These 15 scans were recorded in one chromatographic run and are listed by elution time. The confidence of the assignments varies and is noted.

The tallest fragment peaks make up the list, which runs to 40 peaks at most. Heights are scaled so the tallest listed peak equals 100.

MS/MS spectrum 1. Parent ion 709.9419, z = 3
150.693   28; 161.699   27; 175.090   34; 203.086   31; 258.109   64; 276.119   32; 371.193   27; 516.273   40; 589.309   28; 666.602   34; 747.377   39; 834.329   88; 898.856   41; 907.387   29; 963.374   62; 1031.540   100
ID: MAEEGGGGHGDGGSC(+57.02)SAAGSAQR with a sodium ion in place of a proton (+21.982 Da) (unlocalised), about even, 40%; none of these, about even, 60%
Measured neutral mass: 2126.804 Da
Interpreted peaks:
150.693   28 [?]; 161.699   27 [?]; 175.090   34 [a2]; 203.086   31 [b2]; 258.109   64 [?]; 276.119   32 [?]; 371.193   27 [?]; 516.273   40 [?]; 589.309   28 [y6]; 666.602   34 [?]; 747.377   39 [y8]; 834.329   88 [y19 2+]; 898.856   41 [y20 2+]; 907.387   29 [?]; 963.374   62 [y21 2+]; 1031.540   100 [?]

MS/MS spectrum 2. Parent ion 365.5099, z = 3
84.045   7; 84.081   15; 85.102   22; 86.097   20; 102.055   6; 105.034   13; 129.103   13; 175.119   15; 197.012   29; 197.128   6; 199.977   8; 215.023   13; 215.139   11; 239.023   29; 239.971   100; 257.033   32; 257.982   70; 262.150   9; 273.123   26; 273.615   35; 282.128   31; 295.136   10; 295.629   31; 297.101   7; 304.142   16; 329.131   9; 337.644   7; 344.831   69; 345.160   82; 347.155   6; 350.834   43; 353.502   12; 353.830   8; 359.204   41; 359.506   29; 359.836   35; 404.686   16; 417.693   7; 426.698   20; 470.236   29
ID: ELPTKEPSR, carrying a calcium ion in place of two protons (+37.947 Da) at an undetermined site, highly likely, 90%
Source protein: Ataxin-2-like protein (Atxn2l, Q7TQH0); Measured neutral mass: 1093.508 Da
Interpreted peaks:
84.045   7 [imm(E-H2O)]; 84.081   15 [imm(K-NH3)]; 85.102   22 [?]; 86.097   20 [imm(L/I)]; 102.055   6 [imm(E)]; 105.034   13 [?]; 129.103   13 [?]; 175.119   15 [y1]; 197.012   29 [?]; 197.128   6 [?]; 199.977   8 [?]; 215.023   13 [?]; 215.139   11 [?]; 239.023   29 [?]; 239.971   100 [?]; 257.033   32 [?]; 257.982   70 [?]; 262.150   9 [y2]; 273.123   26 [?]; 273.615   35 [?]; 282.128   31 [?]; 295.136   10 [b5-H2O 2+]; 295.629   31 [b5-NH3 2+]; 297.101   7 [?]; 304.142   16 [b5 2+]; 329.131   9 [?]; 337.644   7 [?]; 344.831   69 [?]; 345.160   82 [?]; 347.155   6 [?]; 350.834   43 [?]; 353.502   12 [?]; 353.830   8 [?]; 359.204   41 [y3]; 359.506   29 [precursor-H2O 3+]; 359.836   35 [precursor-NH3 3+]; 404.686   16 [?]; 417.693   7 [?]; 426.698   20 [?]; 470.236   29 [y4-H2O]

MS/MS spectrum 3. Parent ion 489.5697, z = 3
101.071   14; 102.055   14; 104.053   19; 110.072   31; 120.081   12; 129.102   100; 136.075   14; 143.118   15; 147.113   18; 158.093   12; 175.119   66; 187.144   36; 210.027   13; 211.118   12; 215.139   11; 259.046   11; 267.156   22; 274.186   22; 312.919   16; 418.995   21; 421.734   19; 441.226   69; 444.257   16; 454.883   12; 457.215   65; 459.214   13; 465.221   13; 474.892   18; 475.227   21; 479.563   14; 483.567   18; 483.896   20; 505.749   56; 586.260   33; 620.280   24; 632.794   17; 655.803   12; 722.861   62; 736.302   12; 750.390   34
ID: no reliable match
Measured neutral mass: 1465.687 Da

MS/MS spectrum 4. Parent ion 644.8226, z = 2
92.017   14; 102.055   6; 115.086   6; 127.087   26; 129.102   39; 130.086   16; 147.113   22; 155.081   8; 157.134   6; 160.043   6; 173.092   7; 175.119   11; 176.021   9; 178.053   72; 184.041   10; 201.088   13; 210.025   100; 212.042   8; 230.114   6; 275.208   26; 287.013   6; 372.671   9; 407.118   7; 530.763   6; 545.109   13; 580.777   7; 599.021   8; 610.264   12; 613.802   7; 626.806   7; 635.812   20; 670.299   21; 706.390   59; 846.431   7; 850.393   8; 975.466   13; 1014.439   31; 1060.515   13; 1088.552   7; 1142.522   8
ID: EAIEGTYIDKK with a sodium ion in place of a proton (+21.982 Da) (unlocalised), highly likely, 90%
Measured neutral mass: 1287.631 Da
Interpreted peaks:
92.017   14 [?]; 102.055   6 [a1]; 115.086   6 [?]; 127.087   26 [?]; 129.102   39 [y1-H2O]; 130.086   16 [y1-NH3]; 147.113   22 [y1]; 155.081   8 [?]; 157.134   6 [?]; 160.043   6 [?]; 173.092   7 [a2]; 175.119   11 [?]; 176.021   9 [?]; 178.053   72 [?]; 184.041   10 [?]; 201.088   13 [b2]; 210.025   100 [?]; 212.042   8 [?]; 230.114   6 [?]; 275.208   26 [y2]; 287.013   6 [?]; 372.671   9 [?]; 407.118   7 [?]; 530.763   6 [?]; 545.109   13 [?]; 580.777   7 [?]; 599.021   8 [?]; 610.264   12 [?]; 613.802   7 [?]; 626.806   7 [?]; 635.812   20 [precursor-H2O 2+]; 670.299   21 [?]; 706.390   59 [?]; 846.431   7 [y7]; 850.393   8 [?]; 975.466   13 [y8]; 1014.439   31 [b9]; 1060.515   13 [?]; 1088.552   7 [y9]; 1142.522   8 [b10]

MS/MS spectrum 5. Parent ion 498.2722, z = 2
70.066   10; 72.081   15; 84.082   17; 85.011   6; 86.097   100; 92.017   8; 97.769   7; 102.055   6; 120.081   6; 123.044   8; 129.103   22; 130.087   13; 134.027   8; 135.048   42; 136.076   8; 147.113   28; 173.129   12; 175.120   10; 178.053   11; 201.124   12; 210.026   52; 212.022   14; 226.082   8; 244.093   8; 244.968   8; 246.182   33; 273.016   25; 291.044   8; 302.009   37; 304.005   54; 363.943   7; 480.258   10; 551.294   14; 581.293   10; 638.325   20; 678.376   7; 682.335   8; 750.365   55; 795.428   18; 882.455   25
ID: LSLTPTDVK + a sodium ion in place of a proton (+21.982 Da) (site open), highly likely, 90%
Source protein: Ataxin-2-like protein (Atxn2l, Q7TQH0); Measured neutral mass: 994.530 Da
Interpreted peaks:
70.066   10 [imm(P)]; 72.081   15 [imm(V)]; 84.082   17 [imm(K-NH3)]; 85.011   6 [?]; 86.097   100 [imm(L/I)]; 92.017   8 [?]; 97.769   7 [?]; 102.055   6 [?]; 120.081   6 [?]; 123.044   8 [?]; 129.103   22 [y1-H2O]; 130.087   13 [y1-NH3]; 134.027   8 [?]; 135.048   42 [?]; 136.076   8 [?]; 147.113   28 [y1]; 173.129   12 [a2]; 175.120   10 [?]; 178.053   11 [?]; 201.124   12 [b2]; 210.026   52 [?]; 212.022   14 [?]; 226.082   8 [?]; 244.093   8 [?]; 244.968   8 [?]; 246.182   33 [y2]; 273.016   25 [?]; 291.044   8 [?]; 302.009   37 [?]; 304.005   54 [?]; 363.943   7 [?]; 480.258   10 [?]; 551.294   14 [?]; 581.293   10 [y5]; 638.325   20 [?]; 678.376   7 [?]; 682.335   8 [y6]; 750.365   55 [b7]; 795.428   18 [y7]; 882.455   25 [y8]

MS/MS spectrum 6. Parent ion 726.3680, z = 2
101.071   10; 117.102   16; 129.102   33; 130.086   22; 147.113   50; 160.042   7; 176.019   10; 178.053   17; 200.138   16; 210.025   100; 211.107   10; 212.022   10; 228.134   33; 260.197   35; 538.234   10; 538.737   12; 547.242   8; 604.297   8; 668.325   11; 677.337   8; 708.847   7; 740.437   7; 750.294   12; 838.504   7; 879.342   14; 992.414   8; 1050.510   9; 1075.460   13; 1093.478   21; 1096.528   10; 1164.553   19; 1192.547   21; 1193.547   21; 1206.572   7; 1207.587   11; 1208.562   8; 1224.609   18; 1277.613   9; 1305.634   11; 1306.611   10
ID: VQQQEDEITVLK with a sodium ion in place of a proton (+21.982 Da) (unlocalised), highly likely, 90%
Source protein: Echinoderm microtubule-associated protein-like 4 (Eml4, Q3UMY5); Measured neutral mass: 1450.721 Da
Interpreted peaks:
101.071   10 [imm(Q)]; 117.102   16 [?]; 129.102   33 [y1-H2O]; 130.086   22 [y1-NH3]; 147.113   50 [y1]; 160.042   7 [?]; 176.019   10 [?]; 178.053   17 [?]; 200.138   16 [a2]; 210.025   100 [?]; 211.107   10 [b2-NH3]; 212.022   10 [?]; 228.134   33 [b2]; 260.197   35 [y2]; 538.234   10 [?]; 538.737   12 [?]; 547.242   8 [?]; 604.297   8 [y10-NH3 2+]; 668.325   11 [y11-NH3 2+]; 677.337   8 [?]; 708.847   7 [?]; 740.437   7 [?]; 750.294   12 [b6]; 838.504   7 [?]; 879.342   14 [b7]; 992.414   8 [b8]; 1050.510   9 [?]; 1075.460   13 [b9-H2O]; 1093.478   21 [b9]; 1096.528   10 [?]; 1164.553   19 [a10]; 1192.547   21 [b10]; 1193.547   21 [b10 13C]; 1206.572   7 [?]; 1207.587   11 [y10-NH3]; 1208.562   8 [?]; 1224.609   18 [y10]; 1277.613   9 [?]; 1305.634   11 [b11]; 1306.611   10 [?]

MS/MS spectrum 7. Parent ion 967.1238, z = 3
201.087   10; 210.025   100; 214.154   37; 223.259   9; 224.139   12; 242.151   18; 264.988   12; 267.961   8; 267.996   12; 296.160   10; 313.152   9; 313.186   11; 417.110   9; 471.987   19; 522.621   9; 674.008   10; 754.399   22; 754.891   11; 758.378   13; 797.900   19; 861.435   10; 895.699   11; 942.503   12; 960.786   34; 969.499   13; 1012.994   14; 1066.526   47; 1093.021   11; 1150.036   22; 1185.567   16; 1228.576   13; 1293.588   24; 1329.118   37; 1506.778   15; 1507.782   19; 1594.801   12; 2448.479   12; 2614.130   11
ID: QIAESANC(+57.02)SSQ(+0.98)QSPAGSKPAMSYASALR picked at isotope +1, more likely than not, 70%; QIAESANC(+57.02)SSQQ(+0.98)SPAGSKPAMSYASALR picked at isotope +1, less likely, 10%; QIAESAN(+0.98)C(+57.02)SSQQSPAGSKPAMSYASALR picked at isotope +1, less likely, 5%; none of these, less likely, 15%
Source protein: Probable helicase with zinc finger domain (Helz, Q6DFV5); Measured neutral mass: 2898.350 Da (M+1 peak)
Interpreted peaks (best match):
201.087   10 [internal AE]; 210.025   100 [?]; 214.154   37 [a2]; 223.259   9 [?]; 224.139   12 [b2-H2O]; 242.151   18 [b2]; 264.988   12 [?]; 267.961   8 [?]; 267.996   12 [?]; 296.160   10 [b3-NH3]; 313.152   9 [internal QSP]; 313.186   11 [b3]; 417.110   9 [?]; 471.987   19 [?]; 522.621   9 [?]; 674.008   10 [?]; 754.399   22 [?]; 754.891   11 [?]; 758.378   13 [?]; 797.900   19 [?]; 861.435   10 [y17 2+]; 895.699   11 [?]; 942.503   12 [?]; 960.786   34 [precursor-H2O 3+]; 969.499   13 [y9]; 1012.994   14 [y20 2+]; 1066.526   47 [y10]; 1093.021   11 [y21 2+]; 1150.036   22 [y22 2+]; 1185.567   16 [y23 2+]; 1228.576   13 [?]; 1293.588   24 [y25 2+]; 1329.118   37 [y26 2+]; 1506.778   15 [y15]; 1507.782   19 [y15 13C]; 1594.801   12 [?]; 2448.479   12 [?]; 2614.130   11 [?]

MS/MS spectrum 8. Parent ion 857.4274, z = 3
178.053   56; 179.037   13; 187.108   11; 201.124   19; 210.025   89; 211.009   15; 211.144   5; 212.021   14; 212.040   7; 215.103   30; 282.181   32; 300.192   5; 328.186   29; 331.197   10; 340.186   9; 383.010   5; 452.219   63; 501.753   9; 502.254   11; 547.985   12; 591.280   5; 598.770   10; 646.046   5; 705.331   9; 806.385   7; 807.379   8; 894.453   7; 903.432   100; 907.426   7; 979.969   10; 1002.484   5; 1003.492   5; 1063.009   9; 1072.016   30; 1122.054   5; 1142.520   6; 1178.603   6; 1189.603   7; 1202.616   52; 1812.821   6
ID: DVIVPSPWTDHDGKQPSELHPSK picked at isotope +1, highly likely, 90%
Calculated monoisotopic mass: 2568.2609 Da; Source protein: Protein aurora borealis (Bora, Q8BS90); Measured neutral mass: 2569.260 Da (M+1 peak)
Interpreted peaks:
178.053   56 [?]; 179.037   13 [?]; 187.108   11 [a2]; 201.124   19 [?]; 210.025   89 [?]; 211.009   15 [?]; 211.144   5 [?]; 212.021   14 [?]; 212.040   7 [?]; 215.103   30 [b2]; 282.181   32 [?]; 300.192   5 [a3]; 328.186   29 [b3]; 331.197   10 [y3]; 340.186   9 [?]; 383.010   5 [?]; 452.219   63 [?]; 501.753   9 [?]; 502.254   11 [?]; 547.985   12 [?]; 591.280   5 [?]; 598.770   10 [?]; 646.046   5 [?]; 705.331   9 [?]; 806.385   7 [?]; 807.379   8 [?]; 894.453   7 [?]; 903.432   100 [?]; 907.426   7 [?]; 979.969   10 [y17 2+]; 1002.484   5 [?]; 1003.492   5 [?]; 1063.009   9 [y19-H2O 2+]; 1072.016   30 [y19 2+]; 1122.054   5 [?]; 1142.520   6 [?]; 1178.603   6 [?]; 1189.603   7 [?]; 1202.616   52 [?]; 1812.821   6 [?]

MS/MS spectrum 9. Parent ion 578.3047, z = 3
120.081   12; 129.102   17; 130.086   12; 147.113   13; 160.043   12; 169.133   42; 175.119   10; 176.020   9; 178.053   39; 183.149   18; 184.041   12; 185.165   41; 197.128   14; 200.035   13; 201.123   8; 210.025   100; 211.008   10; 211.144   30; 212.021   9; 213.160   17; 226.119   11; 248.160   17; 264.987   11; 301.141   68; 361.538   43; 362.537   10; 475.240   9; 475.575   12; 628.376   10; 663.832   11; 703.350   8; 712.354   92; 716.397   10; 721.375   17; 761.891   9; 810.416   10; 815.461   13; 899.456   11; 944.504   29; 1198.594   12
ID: LPVPQNEVITDASVTK, carrying a sodium ion in place of a proton (+21.982 Da) at an undetermined site, highly likely, 90%
Source protein: Echinoderm microtubule-associated protein-like 4 (Eml4, Q3UMY5); Measured neutral mass: 1731.892 Da
Interpreted peaks:
120.081   12 [?]; 129.102   17 [y1-H2O]; 130.086   12 [y1-NH3]; 147.113   13 [y1]; 160.043   12 [?]; 169.133   42 [?]; 175.119   10 [?]; 176.020   9 [?]; 178.053   39 [?]; 183.149   18 [a2]; 184.041   12 [?]; 185.165   41 [?]; 197.128   14 [?]; 200.035   13 [?]; 201.123   8 [?]; 210.025   100 [?]; 211.008   10 [?]; 211.144   30 [b2]; 212.021   9 [?]; 213.160   17 [?]; 226.119   11 [?]; 248.160   17 [y2]; 264.987   11 [?]; 301.141   68 [?]; 361.538   43 [?]; 362.537   10 [?]; 475.240   9 [y13 3+]; 475.575   12 [y13 3+ 13C]; 628.376   10 [?]; 663.832   11 [y12 2+]; 703.350   8 [?]; 712.354   92 [y13 2+]; 716.397   10 [?]; 721.375   17 [y7]; 761.891   9 [y14 2+]; 810.416   10 [y15 2+]; 815.461   13 [?]; 899.456   11 [b8]; 944.504   29 [?]; 1198.594   12 [y11]

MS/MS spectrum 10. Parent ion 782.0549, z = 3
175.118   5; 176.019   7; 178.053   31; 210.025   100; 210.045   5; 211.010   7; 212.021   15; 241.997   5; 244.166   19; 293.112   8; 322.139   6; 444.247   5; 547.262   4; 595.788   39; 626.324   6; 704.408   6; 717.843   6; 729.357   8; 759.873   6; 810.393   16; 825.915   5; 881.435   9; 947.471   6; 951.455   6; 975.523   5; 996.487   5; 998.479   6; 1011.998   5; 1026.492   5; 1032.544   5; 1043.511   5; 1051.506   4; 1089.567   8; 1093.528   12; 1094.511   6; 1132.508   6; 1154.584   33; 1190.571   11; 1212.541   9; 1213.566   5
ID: SAYEAGIQALKPPDAPGPDEAPK plus a sodium ion in place of a proton (+21.982 Da), site not determined, about even, 40%; none of these, about even, 60%
Measured neutral mass: 2343.143 Da
Interpreted peaks:
175.118   5 [?]; 176.019   7 [?]; 178.053   31 [?]; 210.025   100 [?]; 210.045   5 [?]; 211.010   7 [?]; 212.021   15 [?]; 241.997   5 [?]; 244.166   19 [y2]; 293.112   8 [?]; 322.139   6 [b3]; 444.247   5 [y4]; 547.262   4 [y11 2+]; 595.788   39 [y12 2+]; 626.324   6 [b12 2+]; 704.408   6 [?]; 717.843   6 [?]; 729.357   8 [?]; 759.873   6 [?]; 810.393   16 [y8]; 825.915   5 [?]; 881.435   9 [y9]; 947.471   6 [?]; 951.455   6 [?]; 975.523   5 [?]; 996.487   5 [?]; 998.479   6 [?]; 1011.998   5 [y20 2+]; 1026.492   5 [b10]; 1032.544   5 [?]; 1043.511   5 [?]; 1051.506   4 [?]; 1089.567   8 [?]; 1093.528   12 [y11]; 1094.511   6 [?]; 1132.508   6 [?]; 1154.584   33 [b11]; 1190.571   11 [y12]; 1212.541   9 [?]; 1213.566   5 [?]

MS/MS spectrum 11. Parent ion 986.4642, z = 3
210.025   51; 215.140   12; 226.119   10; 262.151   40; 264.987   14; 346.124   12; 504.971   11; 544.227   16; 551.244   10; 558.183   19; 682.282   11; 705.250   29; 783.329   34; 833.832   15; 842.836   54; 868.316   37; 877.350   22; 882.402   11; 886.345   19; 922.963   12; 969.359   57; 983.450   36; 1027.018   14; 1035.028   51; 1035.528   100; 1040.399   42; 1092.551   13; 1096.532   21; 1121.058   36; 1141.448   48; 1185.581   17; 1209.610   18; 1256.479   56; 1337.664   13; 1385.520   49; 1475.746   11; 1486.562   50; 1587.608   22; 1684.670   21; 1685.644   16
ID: LTEDEEGN(+0.98)PQLQQHQLITVTMSSDSR, about even, 45%; LTEDEEGNPQLQ(+0.98)QHQLITVTMSSDSR, less likely, 25%; LTEDEEGNPQLQQ(+0.98)HQLITVTMSSDSR, less likely, 20%
Source protein: Pyruvate dehydrogenase protein X component, mitochondrial (Pdhx, Q8BKZ9); Measured neutral mass: 2956.371 Da
Interpreted peaks (best match):
210.025   51 [?]; 215.140   12 [b2]; 226.119   10 [?]; 262.151   40 [y2]; 264.987   14 [?]; 346.124   12 [internal TED]; 504.971   11 [?]; 544.227   16 [?]; 551.244   10 [y5]; 558.183   19 [?]; 682.282   11 [y6]; 705.250   29 [?]; 783.329   34 [y7]; 833.832   15 [?]; 842.836   54 [?]; 868.316   37 [?]; 877.350   22 [?]; 882.402   11 [y8]; 886.345   19 [?]; 922.963   12 [?]; 969.359   57 [b9-NH3]; 983.450   36 [y9]; 1027.018   14 [?]; 1035.028   51 [y18 2+]; 1035.528   100 [y18 2+ 13C]; 1040.399   42 [?]; 1092.551   13 [y19 2+]; 1096.532   21 [y10]; 1121.058   36 [y20 2+]; 1141.448   48 [?]; 1185.581   17 [y21 2+]; 1209.610   18 [y11]; 1256.479   56 [?]; 1337.664   13 [y12]; 1385.520   49 [?]; 1475.746   11 [?]; 1486.562   50 [?]; 1587.608   22 [?]; 1684.670   21 [?]; 1685.644   16 [?]

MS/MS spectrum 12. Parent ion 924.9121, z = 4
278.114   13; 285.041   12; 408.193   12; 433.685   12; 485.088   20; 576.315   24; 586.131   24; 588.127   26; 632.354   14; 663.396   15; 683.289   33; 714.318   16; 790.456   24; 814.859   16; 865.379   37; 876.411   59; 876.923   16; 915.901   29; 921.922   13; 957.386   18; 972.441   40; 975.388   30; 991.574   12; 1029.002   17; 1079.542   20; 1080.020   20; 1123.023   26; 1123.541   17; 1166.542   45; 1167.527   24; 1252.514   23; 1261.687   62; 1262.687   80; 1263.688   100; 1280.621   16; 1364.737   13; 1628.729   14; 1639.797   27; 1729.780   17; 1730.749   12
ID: TPQNSADC(+57.02)TYNLSSTLTLTSTQYN(-17.03)SHKEYTC(+57.02)K, less likely, 20%; TPQNSADC(+57.02)TYNLSSTLTLTSTQ(-17.03)YNSHKEYTC(+57.02)K, less likely, 15%; none of these, more likely than not, 65%
Measured neutral mass: 3695.619 Da
Interpreted peaks (best match):
278.114   13 [?]; 285.041   12 [?]; 408.193   12 [y3]; 433.685   12 [?]; 485.088   20 [?]; 576.315   24 [?]; 586.131   24 [?]; 588.127   26 [?]; 632.354   14 [?]; 663.396   15 [?]; 683.289   33 [?]; 714.318   16 [b7]; 790.456   24 [?]; 814.859   16 [y13 2+]; 865.379   37 [y14 2+]; 876.411   59 [?]; 876.923   16 [?]; 915.901   29 [?]; 921.922   13 [y15 2+]; 957.386   18 [b9-H2O]; 972.441   40 [y16 2+]; 975.388   30 [b9]; 991.574   12 [?]; 1029.002   17 [y17 2+]; 1079.542   20 [?]; 1080.020   20 [?]; 1123.023   26 [y19 2+]; 1123.541   17 [?]; 1166.542   45 [y20 2+]; 1167.527   24 [?]; 1252.514   23 [b11]; 1261.687   62 [?]; 1262.687   80 [?]; 1263.688   100 [?]; 1280.621   16 [?]; 1364.737   13 [?]; 1628.729   14 [y13]; 1639.797   27 [?]; 1729.780   17 [y14]; 1730.749   12 [?]

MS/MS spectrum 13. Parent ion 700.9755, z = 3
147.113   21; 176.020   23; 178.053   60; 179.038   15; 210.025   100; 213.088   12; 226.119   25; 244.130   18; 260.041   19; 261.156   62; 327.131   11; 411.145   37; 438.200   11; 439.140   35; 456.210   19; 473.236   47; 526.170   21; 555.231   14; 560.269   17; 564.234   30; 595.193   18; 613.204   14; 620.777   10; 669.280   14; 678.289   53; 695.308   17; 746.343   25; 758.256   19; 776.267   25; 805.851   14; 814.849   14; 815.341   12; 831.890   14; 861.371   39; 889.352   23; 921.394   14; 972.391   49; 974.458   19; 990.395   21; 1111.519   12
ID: C(+39.99)TGHSSYITHLDWSPDNK, more likely than not, 70%; none of these, less likely, 30%
Measured neutral mass: 2099.905 Da
Interpreted peaks:
147.113   21 [y1]; 176.020   23 [?]; 178.053   60 [?]; 179.038   15 [?]; 210.025   100 [?]; 213.088   12 [internal PD]; 226.119   25 [?]; 244.130   18 [y2-NH3]; 260.041   19 [?]; 261.156   62 [y2]; 327.131   11 [internal PDN]; 411.145   37 [a4]; 438.200   11 [?]; 439.140   35 [b4]; 456.210   19 [y4-NH3]; 473.236   47 [y4]; 526.170   21 [b5]; 555.231   14 [b10-H2O 2+]; 560.269   17 [y5]; 564.234   30 [b10 2+]; 595.193   18 [b6-H2O]; 613.204   14 [b6]; 620.777   10 [b11 2+]; 669.280   14 [b12-H2O 2+]; 678.289   53 [b12 2+]; 695.308   17 [?]; 746.343   25 [y6]; 758.256   19 [b7-H2O]; 776.267   25 [b7]; 805.851   14 [?]; 814.849   14 [b14 2+]; 815.341   12 [?]; 831.890   14 [y14 2+]; 861.371   39 [y7]; 889.352   23 [b8]; 921.394   14 [?]; 972.391   49 [b9-H2O]; 974.458   19 [y8]; 990.395   21 [b9]; 1111.519   12 [y9]

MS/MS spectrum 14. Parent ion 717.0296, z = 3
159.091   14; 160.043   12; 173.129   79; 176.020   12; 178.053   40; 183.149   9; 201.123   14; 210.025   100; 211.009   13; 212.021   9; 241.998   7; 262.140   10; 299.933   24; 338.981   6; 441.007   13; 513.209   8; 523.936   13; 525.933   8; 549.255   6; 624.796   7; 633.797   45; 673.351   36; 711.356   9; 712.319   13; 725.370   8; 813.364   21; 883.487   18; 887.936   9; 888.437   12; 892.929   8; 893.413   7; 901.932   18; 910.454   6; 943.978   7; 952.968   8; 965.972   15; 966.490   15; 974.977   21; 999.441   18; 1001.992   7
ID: SIEEQLGTEIKPIPSNIDK and a calcium ion in place of two protons (+37.947 Da), position not fixed by the fragments, about even, 40%; none of these, about even, 60%
Measured neutral mass: 2148.067 Da
Interpreted peaks:
159.091   14 [?]; 160.043   12 [?]; 173.129   79 [a2]; 176.020   12 [?]; 178.053   40 [?]; 183.149   9 [?]; 201.123   14 [b2]; 210.025   100 [?]; 211.009   13 [?]; 212.021   9 [?]; 241.998   7 [?]; 262.140   10 [y2]; 299.933   24 [?]; 338.981   6 [?]; 441.007   13 [?]; 513.209   8 [?]; 523.936   13 [?]; 525.933   8 [?]; 549.255   6 [?]; 624.796   7 [b11-H2O 2+]; 633.797   45 [b11 2+]; 673.351   36 [y6]; 711.356   9 [precursor-NH3 3+]; 712.319   13 [?]; 725.370   8 [y13 2+]; 813.364   21 [?]; 883.487   18 [y8]; 887.936   9 [b16 2+]; 888.437   12 [b16 2+ 13C]; 892.929   8 [?]; 893.413   7 [?]; 901.932   18 [y16-NH3 2+]; 910.454   6 [y16 2+]; 943.978   7 [?]; 952.968   8 [?]; 965.972   15 [y17-H2O 2+]; 966.490   15 [?]; 974.977   21 [y17 2+]; 999.441   18 [?]; 1001.992   7 [b18 2+]

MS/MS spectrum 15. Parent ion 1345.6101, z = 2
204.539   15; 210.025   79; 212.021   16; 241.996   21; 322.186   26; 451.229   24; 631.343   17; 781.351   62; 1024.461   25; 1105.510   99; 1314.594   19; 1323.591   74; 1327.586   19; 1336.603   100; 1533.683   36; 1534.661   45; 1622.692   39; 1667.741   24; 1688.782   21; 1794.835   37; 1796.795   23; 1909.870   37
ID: TTYDSSLSSYTVPLEKDNSEEFR plus a sodium ion in place of a proton (+21.982 Da), site not determined, about even, 40%; none of these, about even, 60%
Measured neutral mass: 2689.206 Da
Interpreted peaks:
204.539   15 [?]; 210.025   79 [?]; 212.021   16 [?]; 241.996   21 [?]; 322.186   26 [y2]; 451.229   24 [y3]; 631.343   17 [?]; 781.351   62 [y6]; 1024.461   25 [y8]; 1105.510   99 [?]; 1314.594   19 [?]; 1323.591   74 [?]; 1327.586   19 [b12]; 1336.603   100 [precursor-H2O 2+]; 1533.683   36 [?]; 1534.661   45 [?]; 1622.692   39 [?]; 1667.741   24 [?]; 1688.782   21 [?]; 1794.835   37 [b16]; 1796.795   23 [?]; 1909.870   37 [b17]

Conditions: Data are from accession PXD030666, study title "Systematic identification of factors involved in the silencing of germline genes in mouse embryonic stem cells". The sample was prepared from Mus musculus. The study seeks factors that silence germline genes in mouse embryonic stem cells, using a genome-wide CRISPR knockout screen with a Dazl-GFP reporter. For proteomics, endogenous USP7 was immunoprecipitated from wild-type and Usp7-knockout embryonic stem cells in three independent experiments. The knockout cells serve as the negative control for identifying USP7 interactors. Sample conditions: material: embryonic stem cells; genotype: Usp7 knockout; treatment: anti-USP7 immunoprecipitation; extract: USP7 immunoprecipitate. The proteins were cleaved with trypsin. Spectra from Q Exactive Plus.